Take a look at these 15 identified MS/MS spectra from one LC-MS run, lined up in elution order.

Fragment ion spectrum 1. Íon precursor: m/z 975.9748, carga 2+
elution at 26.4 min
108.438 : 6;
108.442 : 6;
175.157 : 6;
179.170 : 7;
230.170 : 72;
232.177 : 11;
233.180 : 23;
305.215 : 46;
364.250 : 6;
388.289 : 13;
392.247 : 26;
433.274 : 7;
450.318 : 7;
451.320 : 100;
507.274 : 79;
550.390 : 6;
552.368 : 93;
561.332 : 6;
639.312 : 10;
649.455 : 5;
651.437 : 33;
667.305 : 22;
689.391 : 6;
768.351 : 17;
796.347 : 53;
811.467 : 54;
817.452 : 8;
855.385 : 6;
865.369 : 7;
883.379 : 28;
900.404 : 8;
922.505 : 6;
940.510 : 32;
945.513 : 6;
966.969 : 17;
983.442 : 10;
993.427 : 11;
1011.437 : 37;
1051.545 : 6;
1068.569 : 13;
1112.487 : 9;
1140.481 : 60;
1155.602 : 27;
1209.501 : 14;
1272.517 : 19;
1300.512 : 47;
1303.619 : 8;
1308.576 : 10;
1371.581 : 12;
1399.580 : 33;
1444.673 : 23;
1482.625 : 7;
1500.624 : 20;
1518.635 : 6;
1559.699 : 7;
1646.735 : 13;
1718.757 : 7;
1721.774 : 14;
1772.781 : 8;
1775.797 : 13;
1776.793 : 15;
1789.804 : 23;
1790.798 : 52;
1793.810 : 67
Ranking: {"(tmtpro)-SDC(cam)ESQEC(cam)VTK(tmtpro)": "secure"}
Explained peaks: 305.215 whole tag, 364.250 a1+, 392.247 b1+, 451.320 y1+, 507.274 b2+, 552.368 y2+, 639.312 a3+, 651.437 y3+, 667.305 b3+, 768.351 a4+, 796.347 b4+, 811.467 y4+, 855.385 a5+, 865.369 b5-H2O+, 883.379 b5+, 922.505 y5-H2O+, 940.510 y5+, 966.969 prec-H2O++, 983.442 a6+, 993.427 b6-H2O+, 1011.437 b6+, 1051.545 y6-NH3+, 1068.569 y6+, 1112.487 a7+, 1140.481 b7+, 1155.602 y7+, 1272.517 a8+, 1300.512 b8+, 1371.581 a9+, 1399.580 b9+, 1444.673 y9+, 1482.625 b10-H2O+, 1500.624 b10+, 1559.699 y10+

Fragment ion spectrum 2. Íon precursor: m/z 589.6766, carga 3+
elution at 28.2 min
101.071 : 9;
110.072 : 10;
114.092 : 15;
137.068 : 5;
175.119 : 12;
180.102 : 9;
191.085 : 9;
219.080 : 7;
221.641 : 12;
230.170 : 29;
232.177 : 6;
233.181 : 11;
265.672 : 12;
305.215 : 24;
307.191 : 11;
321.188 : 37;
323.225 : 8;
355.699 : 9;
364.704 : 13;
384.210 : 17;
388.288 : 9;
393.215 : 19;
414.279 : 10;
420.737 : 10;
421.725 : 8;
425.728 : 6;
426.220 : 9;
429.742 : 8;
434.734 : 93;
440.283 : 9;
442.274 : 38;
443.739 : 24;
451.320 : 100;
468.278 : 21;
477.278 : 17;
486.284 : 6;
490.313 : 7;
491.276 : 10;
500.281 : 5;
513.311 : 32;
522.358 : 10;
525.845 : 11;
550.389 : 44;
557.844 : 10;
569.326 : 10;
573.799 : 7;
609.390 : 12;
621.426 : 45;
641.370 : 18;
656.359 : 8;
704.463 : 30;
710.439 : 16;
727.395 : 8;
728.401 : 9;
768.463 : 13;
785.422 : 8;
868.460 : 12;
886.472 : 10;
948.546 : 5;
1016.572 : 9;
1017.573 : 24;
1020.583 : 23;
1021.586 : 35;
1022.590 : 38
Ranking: {"(tmtpro)-HAQSGTIM(ox)AVK(tmtpro)": "secure"}
Explained peaks: 101.071 immonium Q, 110.072 immonium H, 191.085 internal M(ox)A-CO, 219.080 internal M(ox)A, 221.641 b1++, 305.215 whole tag, 321.188 b3++, 355.699 b4-H2O++, 364.704 b4++, 384.210 b5-H2O++, 393.215 b5++, 414.279 a1+, 434.734 b6-H2O++, 442.274 b1+, 443.739 b6++, 451.320 y1+, 491.276 b7-H2O++, 500.281 b7++, 513.311 b2+, 550.389 y2+, 573.799 b8++, 621.426 y3+, 641.370 b3+, 704.463 y4-CH4SO+, 728.401 b4+, 768.463 y4+, 785.422 b5+, 868.460 b6-H2O+, 886.472 b6+, 1022.590 y7-NH3+

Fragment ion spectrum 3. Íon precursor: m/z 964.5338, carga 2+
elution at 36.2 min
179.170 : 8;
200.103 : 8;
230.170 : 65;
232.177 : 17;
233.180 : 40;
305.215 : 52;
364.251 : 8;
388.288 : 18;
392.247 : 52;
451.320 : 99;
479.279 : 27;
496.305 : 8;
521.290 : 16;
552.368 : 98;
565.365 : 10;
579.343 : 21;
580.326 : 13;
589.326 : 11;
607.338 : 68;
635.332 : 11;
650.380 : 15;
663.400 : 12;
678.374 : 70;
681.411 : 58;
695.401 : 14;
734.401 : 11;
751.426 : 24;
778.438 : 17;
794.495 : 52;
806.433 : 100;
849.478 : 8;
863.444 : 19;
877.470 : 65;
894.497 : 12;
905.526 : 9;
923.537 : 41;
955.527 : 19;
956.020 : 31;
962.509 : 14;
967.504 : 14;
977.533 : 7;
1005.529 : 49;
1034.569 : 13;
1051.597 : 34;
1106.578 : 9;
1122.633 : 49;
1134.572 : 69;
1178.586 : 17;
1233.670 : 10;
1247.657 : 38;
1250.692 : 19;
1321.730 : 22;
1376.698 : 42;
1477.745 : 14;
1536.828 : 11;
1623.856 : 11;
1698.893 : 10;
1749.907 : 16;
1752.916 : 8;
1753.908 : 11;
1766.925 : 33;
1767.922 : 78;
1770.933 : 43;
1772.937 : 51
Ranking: {"(tmtpro)-SSQAQAQELETK(tmtpro)": "secure"}
Explained peaks: 200.103 internal QA, 305.215 whole tag, 364.251 a1+, 392.247 b1+, 451.320 y1+, 479.279 b2+, 552.368 y2+, 579.343 a3+, 589.326 b3-H2O+, 607.338 b3+, 650.380 a4+, 663.400 y3-H2O+, 678.374 b4+, 681.411 y3+, 778.438 a5+, 794.495 y4+, 806.433 b5+, 849.478 a6+, 877.470 b6+, 905.526 y5-H2O+, 923.537 y5+, 955.527 prec-H2O++, 956.020 prec-NH3++, 977.533 a7+, 1005.529 b7+, 1034.569 y6-NH3+, 1051.597 y6+, 1106.578 a8+, 1122.633 y7+, 1134.572 b8+, 1233.670 y8-NH3+, 1247.657 b9+, 1250.692 y8+, 1321.730 y9+, 1376.698 b10+, 1477.745 b11+, 1536.828 y11+
Another precursor seems to contribute: (tmtpro)-TDNVEVTDGENK(tmtpro) [z=2] - 521.290 b2+, 565.365 y2+, 635.332 b3+, 734.401 b4+, 751.426 y4+, 863.444 b5+, 962.509 b6+, 967.504 y6+, 1178.586 b8+

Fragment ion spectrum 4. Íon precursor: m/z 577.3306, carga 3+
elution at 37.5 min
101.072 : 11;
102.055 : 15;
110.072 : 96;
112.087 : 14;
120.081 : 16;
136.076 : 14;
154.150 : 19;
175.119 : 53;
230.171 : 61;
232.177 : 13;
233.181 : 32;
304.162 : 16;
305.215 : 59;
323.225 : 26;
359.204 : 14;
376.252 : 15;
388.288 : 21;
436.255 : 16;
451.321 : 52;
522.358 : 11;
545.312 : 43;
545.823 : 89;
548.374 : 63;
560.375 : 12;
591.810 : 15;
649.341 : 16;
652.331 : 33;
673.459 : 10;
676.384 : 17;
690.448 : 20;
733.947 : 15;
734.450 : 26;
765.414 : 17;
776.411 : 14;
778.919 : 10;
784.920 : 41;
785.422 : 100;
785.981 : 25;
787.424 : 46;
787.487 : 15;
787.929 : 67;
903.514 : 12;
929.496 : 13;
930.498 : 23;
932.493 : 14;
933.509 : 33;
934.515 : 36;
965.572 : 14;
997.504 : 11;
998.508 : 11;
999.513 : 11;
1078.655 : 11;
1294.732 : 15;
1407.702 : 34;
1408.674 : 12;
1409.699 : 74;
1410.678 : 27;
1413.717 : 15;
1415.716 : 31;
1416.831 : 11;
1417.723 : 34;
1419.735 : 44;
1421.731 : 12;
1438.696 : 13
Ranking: {"(tmtpro)-MSELSSSRPK(tmtpro)": "probable"}
Explained peaks: 102.055 immonium E, 112.087 immonium R-NH3, 305.215 whole tag, 436.255 b1+, 451.321 y1+, 548.374 y2+, 591.810 b8++, 652.331 b3+, 765.414 b4+, 965.572 y6+, 1078.655 y7+, 1294.732 y9+

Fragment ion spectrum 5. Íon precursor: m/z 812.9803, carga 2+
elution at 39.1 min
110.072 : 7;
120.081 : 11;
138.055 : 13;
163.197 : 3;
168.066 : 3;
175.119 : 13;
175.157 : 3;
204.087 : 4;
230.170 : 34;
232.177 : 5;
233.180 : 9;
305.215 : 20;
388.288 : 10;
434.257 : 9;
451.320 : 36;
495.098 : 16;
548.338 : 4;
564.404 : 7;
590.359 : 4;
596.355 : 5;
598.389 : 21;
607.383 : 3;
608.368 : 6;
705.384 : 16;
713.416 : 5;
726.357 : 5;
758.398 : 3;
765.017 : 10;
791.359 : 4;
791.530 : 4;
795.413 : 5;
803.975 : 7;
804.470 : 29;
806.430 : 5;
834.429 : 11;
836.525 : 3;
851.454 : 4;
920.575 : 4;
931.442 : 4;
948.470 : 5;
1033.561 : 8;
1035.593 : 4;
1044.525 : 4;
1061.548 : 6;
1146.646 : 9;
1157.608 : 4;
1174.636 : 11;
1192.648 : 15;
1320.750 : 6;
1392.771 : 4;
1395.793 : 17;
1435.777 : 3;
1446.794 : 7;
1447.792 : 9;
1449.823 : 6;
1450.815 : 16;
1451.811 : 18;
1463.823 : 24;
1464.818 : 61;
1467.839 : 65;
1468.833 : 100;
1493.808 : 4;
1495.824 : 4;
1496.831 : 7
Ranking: {"(tmtpro)-ERDENLLK(tmtpro)": "secure"}
Explained peaks: 305.215 whole tag, 434.257 b1+, 451.320 y1+, 564.404 y2+, 590.359 b2+, 596.355 y7++, 705.384 b3+, 791.530 y4+, 803.975 prec-H2O++, 804.470 prec-NH3++, 806.430 a4+, 834.429 b4+, 920.575 y5+, 931.442 b5-NH3+, 948.470 b5+, 1033.561 a6+, 1035.593 y6+, 1044.525 b6-NH3+, 1061.548 b6+, 1146.646 a7+, 1157.608 b7-NH3+, 1174.636 b7+

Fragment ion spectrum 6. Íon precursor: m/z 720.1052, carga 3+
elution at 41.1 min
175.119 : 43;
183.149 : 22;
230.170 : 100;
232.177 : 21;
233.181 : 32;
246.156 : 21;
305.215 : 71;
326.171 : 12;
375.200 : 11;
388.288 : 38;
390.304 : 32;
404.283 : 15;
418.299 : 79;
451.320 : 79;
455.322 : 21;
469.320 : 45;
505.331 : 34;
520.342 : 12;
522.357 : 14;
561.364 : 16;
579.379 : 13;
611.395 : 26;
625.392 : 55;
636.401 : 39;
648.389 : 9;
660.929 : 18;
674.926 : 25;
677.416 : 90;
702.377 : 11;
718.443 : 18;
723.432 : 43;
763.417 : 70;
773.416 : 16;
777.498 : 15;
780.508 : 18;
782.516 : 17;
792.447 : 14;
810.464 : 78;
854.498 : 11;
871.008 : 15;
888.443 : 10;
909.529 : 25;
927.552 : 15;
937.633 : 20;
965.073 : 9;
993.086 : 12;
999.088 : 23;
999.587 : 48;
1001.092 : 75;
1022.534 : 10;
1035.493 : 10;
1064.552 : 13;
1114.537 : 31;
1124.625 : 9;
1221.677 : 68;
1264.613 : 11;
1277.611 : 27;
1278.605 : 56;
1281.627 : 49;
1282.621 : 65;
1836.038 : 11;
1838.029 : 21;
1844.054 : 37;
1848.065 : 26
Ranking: {"(tmtpro)-LSK(tmtpro)PSQVSSGQK(tmtpro)": "secure"}
Explained peaks: 305.215 whole tag, 390.304 a1+, 418.299 b1+, 451.320 y1+, 469.320 b3++, 505.331 b2+, 561.364 b5++, 579.379 y2+, 625.392 b6++, 636.401 y3+, 674.926 b7++, 718.443 b8++, 723.432 y4+, 792.447 y5-H2O+, 810.464 y5+, 854.498 b11++, 871.008 y11++, 909.529 y6+, 937.633 b3+, 1124.625 y8+, 1221.677 y9+

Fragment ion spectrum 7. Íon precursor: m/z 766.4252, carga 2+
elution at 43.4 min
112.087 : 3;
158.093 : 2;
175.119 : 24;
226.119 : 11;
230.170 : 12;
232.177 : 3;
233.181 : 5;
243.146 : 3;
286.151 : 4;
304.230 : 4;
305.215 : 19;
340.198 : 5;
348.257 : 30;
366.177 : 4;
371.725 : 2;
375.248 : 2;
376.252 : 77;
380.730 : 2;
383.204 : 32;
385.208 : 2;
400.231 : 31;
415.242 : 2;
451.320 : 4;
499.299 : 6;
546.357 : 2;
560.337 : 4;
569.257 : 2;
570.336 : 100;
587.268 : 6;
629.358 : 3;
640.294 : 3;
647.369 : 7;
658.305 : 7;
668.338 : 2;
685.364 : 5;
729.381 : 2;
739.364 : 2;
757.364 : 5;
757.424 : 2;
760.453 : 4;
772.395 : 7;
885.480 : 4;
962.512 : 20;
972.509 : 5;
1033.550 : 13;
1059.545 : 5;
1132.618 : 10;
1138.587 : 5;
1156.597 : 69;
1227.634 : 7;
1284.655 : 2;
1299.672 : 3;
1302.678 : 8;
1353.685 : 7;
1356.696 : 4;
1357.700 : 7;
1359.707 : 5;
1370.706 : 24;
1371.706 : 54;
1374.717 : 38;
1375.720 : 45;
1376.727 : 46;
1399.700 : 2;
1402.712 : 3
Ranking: {"(tmtpro)-APSSLSDAVPQR": "secure"}
Explained peaks: 112.087 immonium R-NH3, 158.093 y1-NH3+, 175.119 y1+, 226.119 internal PQ, 286.151 y2-NH3+, 305.215 whole tag, 348.257 a1+, 376.252 b1+, 383.204 y3-NH3+, 385.208 internal PSSL, 400.231 y3+, 499.299 y4+, 560.337 b3+, 570.336 y5+, 587.268 internal PSSLSD, 629.358 b4-H2O+, 647.369 b4+, 668.338 y6-NH3+, 685.364 y6+, 757.424 prec-H2O++, 760.453 b5+, 772.395 y7+, 885.480 y8+, 962.512 b7+, 972.509 y9+, 1033.550 b8+, 1059.545 y10+, 1132.618 b9+, 1138.587 y11-H2O+, 1156.597 y11+

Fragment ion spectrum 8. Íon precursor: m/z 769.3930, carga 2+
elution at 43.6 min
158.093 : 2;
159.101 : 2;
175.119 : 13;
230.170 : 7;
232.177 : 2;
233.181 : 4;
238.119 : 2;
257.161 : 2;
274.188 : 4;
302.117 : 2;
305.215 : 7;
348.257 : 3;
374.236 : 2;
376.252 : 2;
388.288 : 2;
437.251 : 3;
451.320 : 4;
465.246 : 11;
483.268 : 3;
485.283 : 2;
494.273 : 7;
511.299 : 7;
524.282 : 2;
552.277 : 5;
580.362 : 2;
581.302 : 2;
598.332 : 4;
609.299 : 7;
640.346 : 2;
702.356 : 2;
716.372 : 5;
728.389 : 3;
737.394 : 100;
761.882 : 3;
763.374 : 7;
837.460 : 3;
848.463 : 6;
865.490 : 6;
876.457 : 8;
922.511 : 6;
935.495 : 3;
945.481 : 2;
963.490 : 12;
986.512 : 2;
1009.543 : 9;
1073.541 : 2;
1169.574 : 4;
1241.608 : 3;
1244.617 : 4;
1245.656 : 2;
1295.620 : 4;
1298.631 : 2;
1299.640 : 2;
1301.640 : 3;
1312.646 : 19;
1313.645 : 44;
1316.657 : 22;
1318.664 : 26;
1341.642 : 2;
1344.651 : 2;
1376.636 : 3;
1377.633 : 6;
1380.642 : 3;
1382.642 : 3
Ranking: {"(tmtpro)-C(cam)SGPGLSPGM(ox)VR": "secure"}
Explained peaks: 158.093 y1-NH3+, 175.119 y1+, 257.161 y2-NH3+, 274.188 y2+, 305.215 whole tag, 437.251 a1+, 465.246 b1+, 511.299 y5-CH4SO+, 524.282 a2+, 552.277 b2+, 581.302 a3+, 598.332 y6-CH4SO+, 609.299 b3+, 737.394 prec-CH4SO++, 763.374 b5+, 848.463 a6+, 865.490 y9-CH4SO+, 876.457 b6+, 922.511 y10-CH4SO+, 935.495 a7+, 945.481 b7-H2O+, 963.490 b7+, 986.512 y10+, 1009.543 y11-CH4SO+, 1073.541 y11+

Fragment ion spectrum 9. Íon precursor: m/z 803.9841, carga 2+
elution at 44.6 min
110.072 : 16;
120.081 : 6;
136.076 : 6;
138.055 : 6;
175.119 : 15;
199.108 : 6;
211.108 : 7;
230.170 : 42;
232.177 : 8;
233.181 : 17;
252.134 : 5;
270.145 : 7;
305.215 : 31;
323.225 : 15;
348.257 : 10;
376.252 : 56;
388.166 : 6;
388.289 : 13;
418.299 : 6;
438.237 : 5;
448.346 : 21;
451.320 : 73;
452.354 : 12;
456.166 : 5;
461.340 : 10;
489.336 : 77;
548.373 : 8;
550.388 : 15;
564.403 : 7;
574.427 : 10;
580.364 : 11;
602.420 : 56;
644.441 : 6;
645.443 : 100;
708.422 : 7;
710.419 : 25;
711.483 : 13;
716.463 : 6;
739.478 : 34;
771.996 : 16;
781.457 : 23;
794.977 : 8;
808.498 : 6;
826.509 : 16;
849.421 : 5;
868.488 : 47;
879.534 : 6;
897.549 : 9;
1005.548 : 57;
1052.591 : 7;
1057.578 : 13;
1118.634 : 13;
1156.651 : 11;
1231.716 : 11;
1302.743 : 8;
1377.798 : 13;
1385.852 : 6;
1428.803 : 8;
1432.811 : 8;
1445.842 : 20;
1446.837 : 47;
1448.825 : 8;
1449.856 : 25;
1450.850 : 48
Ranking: {"(tmtpro)-ALIHSAC(cam)VK(tmtpro)": "secure"}
Explained peaks: 110.072 immonium H, 305.215 whole tag, 348.257 a1+, 376.252 b1+, 451.320 y1+, 456.166 internal HSAC(cam), 461.340 a2+, 489.336 b2+, 550.388 y2+, 574.427 a3+, 602.420 b3+, 710.419 y3+, 711.483 a4+, 739.478 b4+, 781.457 y4+, 794.977 prec-H2O++, 808.498 b5-H2O+, 826.509 b5+, 868.488 y5+, 879.534 b6-H2O+, 897.549 b6+, 1005.548 y6+, 1057.578 b7+, 1118.634 y7+, 1156.651 b8+, 1231.716 y8+

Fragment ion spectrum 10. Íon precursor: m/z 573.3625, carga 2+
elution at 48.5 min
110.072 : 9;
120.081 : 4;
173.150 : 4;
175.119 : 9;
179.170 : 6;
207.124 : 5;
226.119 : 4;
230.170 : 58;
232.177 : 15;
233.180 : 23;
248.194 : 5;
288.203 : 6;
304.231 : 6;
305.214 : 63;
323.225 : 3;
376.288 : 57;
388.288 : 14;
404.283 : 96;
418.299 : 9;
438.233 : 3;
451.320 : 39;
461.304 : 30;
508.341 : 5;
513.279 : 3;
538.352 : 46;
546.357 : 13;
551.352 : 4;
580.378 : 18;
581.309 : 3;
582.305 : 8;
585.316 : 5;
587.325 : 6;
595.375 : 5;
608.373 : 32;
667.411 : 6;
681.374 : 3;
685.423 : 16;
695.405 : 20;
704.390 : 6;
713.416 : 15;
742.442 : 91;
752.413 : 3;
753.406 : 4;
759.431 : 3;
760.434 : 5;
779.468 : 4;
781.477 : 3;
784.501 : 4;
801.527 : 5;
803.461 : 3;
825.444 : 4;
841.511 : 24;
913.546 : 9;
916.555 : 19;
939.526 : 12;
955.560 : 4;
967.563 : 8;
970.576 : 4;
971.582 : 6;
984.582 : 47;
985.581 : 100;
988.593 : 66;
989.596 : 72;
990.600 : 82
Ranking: {"(tmtpro)-VFGLHLR": "probable"}
Explained peaks: 110.072 immonium H, 120.081 immonium F, 175.119 y1+, 288.203 y2+, 305.214 whole tag, 376.288 a1+, 404.283 b1+, 551.352 b2+, 580.378 a3+, 608.373 b3+, 742.442 y6+

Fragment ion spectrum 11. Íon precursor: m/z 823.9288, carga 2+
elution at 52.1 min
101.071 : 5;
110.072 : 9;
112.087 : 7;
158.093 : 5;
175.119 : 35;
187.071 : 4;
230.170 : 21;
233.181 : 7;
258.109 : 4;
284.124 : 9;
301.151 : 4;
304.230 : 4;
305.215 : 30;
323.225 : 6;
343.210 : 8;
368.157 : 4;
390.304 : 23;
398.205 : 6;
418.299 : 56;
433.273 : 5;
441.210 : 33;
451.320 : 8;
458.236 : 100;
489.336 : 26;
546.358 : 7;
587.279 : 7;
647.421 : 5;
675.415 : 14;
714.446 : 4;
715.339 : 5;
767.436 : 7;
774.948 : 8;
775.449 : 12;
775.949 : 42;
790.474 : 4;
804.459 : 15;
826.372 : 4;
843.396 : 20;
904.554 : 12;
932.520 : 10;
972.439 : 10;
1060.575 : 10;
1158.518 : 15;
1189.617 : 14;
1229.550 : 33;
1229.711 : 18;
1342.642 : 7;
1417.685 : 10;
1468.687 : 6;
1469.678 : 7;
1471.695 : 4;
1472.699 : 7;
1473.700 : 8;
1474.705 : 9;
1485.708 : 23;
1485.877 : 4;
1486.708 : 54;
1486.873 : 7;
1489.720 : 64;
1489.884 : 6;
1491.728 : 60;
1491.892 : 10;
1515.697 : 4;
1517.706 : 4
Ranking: {"(tmtpro)-LAWEQQEPGER": "secure"}
Explained peaks: 101.071 immonium Q, 112.087 immonium R-NH3, 158.093 y1-NH3+, 175.119 y1+, 187.071 internal GE, 258.109 internal EQ, 284.124 internal EPG, 305.215 whole tag, 390.304 a1+, 418.299 b1+, 441.210 y4-NH3+, 458.236 y4+, 489.336 b2+, 587.279 y5+, 647.421 a3+, 675.415 b3+, 715.339 y6+, 804.459 b4+, 826.372 y7-NH3+, 843.396 y7+, 932.520 b5+, 972.439 y8+, 1060.575 b6+, 1158.518 y9+, 1189.617 b7+, 1229.550 y10+

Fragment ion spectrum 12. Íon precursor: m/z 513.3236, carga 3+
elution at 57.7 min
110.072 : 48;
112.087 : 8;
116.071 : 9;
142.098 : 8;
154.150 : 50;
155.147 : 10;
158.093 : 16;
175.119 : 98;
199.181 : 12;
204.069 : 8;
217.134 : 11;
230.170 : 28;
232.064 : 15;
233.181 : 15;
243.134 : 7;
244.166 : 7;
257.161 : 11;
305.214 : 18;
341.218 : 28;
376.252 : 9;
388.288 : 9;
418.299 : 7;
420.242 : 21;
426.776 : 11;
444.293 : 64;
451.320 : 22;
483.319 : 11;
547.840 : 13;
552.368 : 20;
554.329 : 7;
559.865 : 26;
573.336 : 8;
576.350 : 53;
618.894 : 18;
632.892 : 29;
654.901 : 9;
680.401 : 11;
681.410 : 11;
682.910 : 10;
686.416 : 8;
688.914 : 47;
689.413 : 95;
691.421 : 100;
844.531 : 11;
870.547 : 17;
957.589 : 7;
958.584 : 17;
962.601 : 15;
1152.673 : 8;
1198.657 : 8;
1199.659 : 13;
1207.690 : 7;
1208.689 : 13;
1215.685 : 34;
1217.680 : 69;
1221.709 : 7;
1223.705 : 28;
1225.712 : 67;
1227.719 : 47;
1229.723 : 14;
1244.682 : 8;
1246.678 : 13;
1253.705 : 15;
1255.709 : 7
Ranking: {"(tmtpro)-DK(tmtpro)LEGLVR": "secure"}
Explained peaks: 112.087 immonium R-NH3, 158.093 y1-NH3+, 175.119 y1+, 257.161 y2-NH3+, 305.214 whole tag, 420.242 b1+, 426.776 b2++, 444.293 y4+, 483.319 b3++, 547.840 b4++, 559.865 y7++, 573.336 y5+, 576.350 b5++, 632.892 b6++, 686.416 y6+

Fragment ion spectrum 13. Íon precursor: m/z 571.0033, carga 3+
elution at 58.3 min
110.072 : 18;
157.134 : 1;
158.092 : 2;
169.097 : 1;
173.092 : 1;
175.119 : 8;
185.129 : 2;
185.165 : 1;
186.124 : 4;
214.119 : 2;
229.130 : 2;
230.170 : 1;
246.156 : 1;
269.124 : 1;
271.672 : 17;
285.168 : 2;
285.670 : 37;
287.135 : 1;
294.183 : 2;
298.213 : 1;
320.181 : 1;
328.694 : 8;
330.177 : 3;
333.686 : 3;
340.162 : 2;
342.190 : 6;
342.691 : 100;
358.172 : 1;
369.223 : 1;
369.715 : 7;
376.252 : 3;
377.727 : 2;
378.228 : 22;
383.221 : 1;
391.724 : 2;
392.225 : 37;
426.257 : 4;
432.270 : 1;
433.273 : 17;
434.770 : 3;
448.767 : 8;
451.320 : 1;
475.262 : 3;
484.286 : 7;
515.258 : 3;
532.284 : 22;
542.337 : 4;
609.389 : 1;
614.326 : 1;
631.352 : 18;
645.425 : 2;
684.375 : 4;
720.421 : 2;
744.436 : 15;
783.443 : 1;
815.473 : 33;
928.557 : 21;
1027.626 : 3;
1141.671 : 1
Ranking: {"(tmtpro)-AGHNVIALVGGATAR": "secure"}
Explained peaks: 110.072 immonium H, 157.134 internal IA-CO, 158.092 y1-NH3+, 173.092 internal AT, 175.119 y1+, 185.129 internal IA, 186.124 internal NV-CO, 214.119 internal NV, 229.130 y2-NH3+, 246.156 y2+, 285.670 b3++, 287.135 internal GGAT, 298.213 internal IAL, 330.177 y3-NH3+, 333.686 b4-H2O++, 342.691 b4++, 376.252 b1+, 383.221 b5-H2O++, 392.225 b5++, 433.273 b2+, 448.767 b6++, 475.262 y5+, 484.286 b7++, 515.258 y6-NH3+, 532.284 y6+, 542.337 a3+, 614.326 y7-NH3+, 631.352 y7+, 684.375 b4+, 744.436 y8+, 783.443 b5+, 815.473 y9+, 928.557 y10+, 1027.626 y11+, 1141.671 y12+

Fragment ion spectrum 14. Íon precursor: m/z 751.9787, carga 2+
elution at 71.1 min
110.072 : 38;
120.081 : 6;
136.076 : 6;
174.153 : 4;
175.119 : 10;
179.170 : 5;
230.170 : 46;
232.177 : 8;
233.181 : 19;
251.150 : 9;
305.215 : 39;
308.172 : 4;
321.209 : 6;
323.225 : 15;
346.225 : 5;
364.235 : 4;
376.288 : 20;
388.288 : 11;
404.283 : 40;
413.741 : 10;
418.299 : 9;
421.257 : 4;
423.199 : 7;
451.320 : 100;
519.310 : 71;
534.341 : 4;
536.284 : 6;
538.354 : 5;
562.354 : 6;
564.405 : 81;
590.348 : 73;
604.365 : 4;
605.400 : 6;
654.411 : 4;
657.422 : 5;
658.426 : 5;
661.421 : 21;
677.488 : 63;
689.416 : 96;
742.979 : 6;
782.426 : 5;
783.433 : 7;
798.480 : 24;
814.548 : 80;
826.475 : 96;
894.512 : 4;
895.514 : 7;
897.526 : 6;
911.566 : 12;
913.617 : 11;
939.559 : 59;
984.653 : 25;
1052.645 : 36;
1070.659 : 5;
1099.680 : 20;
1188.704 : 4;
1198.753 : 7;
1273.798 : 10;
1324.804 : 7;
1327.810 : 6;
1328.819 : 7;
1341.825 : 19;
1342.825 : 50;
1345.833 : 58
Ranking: {"(tmtpro)-VDAVHLLK(tmtpro)": "secure"}
Explained peaks: 110.072 immonium H, 251.150 internal HL, 305.215 whole tag, 308.172 internal AVH, 364.235 internal HLL, 376.288 a1+, 404.283 b1+, 413.741 b5++, 421.257 internal AVHL, 423.199 internal DAVH, 451.320 y1+, 519.310 b2+, 562.354 a3+, 564.405 y2+, 590.348 b3+, 661.421 a4+, 677.488 y3+, 689.416 b4+, 742.979 prec-H2O++, 798.480 a5+, 814.548 y4+, 826.475 b5+, 911.566 a6+, 913.617 y5+, 939.559 b6+, 984.653 y6+, 1052.645 b7+, 1099.680 y7+

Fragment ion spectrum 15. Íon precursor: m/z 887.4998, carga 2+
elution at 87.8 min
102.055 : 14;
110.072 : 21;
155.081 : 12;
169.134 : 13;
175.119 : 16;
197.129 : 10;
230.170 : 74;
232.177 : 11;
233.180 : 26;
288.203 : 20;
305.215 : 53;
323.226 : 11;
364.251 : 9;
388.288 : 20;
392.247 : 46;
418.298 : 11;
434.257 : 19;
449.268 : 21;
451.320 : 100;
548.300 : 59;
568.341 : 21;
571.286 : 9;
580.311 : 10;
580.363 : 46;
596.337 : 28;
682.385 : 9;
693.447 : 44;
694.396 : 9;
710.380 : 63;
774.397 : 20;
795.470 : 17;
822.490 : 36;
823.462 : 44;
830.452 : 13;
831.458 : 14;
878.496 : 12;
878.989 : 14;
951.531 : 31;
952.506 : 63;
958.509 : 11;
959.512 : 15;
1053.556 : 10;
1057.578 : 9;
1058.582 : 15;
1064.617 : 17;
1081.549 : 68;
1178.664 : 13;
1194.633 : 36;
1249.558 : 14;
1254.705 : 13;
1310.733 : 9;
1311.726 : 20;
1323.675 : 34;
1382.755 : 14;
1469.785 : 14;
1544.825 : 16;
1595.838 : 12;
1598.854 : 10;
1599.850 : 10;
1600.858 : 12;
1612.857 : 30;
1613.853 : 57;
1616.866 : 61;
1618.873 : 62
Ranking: {"(tmtpro)-SGFNLEELEK(tmtpro)": "secure"}
Explained peaks: 102.055 immonium E, 305.215 whole tag, 364.251 a1+, 392.247 b1+, 449.268 b2+, 451.320 y1+, 568.341 a3+, 580.363 y2+, 596.337 b3+, 682.385 a4+, 693.447 y3+, 710.380 b4+, 795.470 a5+, 822.490 y4+, 823.462 b5+, 878.496 prec-H2O++, 878.989 prec-NH3++, 951.531 y5+, 952.506 b6+, 1053.556 a7+, 1064.617 y6+, 1081.549 b7+, 1178.664 y7+, 1194.633 b8+, 1323.675 b9+, 1382.755 y9+

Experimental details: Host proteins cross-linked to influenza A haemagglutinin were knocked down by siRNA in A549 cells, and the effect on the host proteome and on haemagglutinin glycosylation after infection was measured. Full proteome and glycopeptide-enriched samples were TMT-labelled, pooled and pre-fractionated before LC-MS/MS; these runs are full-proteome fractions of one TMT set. Conditions of this sample: organism: Homo sapiens; influenza A virus; strain: A549; material: cells; fraction: F14. Proteolysis was carried out with trypsin. The technique used to fragment the peptides was HCD.